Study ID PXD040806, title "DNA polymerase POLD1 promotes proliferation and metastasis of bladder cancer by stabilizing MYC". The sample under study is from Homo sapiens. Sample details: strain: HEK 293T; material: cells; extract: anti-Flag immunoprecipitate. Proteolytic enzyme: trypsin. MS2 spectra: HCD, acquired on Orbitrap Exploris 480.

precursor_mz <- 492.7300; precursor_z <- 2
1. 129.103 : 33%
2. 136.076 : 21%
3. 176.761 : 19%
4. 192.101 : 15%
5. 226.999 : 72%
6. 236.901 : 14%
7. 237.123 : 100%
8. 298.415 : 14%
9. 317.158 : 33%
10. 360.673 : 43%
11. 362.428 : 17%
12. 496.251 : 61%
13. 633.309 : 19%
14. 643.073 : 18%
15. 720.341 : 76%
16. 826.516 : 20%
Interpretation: TYSHGTYR
Match confidence: strong
Other possibilities: nothing close
Mass error: -0.7 ppm
Cleavages seen: 3 of 7
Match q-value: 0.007
Observed mass: 983.445 Da
Ions assigned: 496.251 is y4, 633.309 is y5, 317.158 is y5^2, 720.341 is y6, 360.673 is y6^2, 237.123 is a2, 136.076 is imm. Y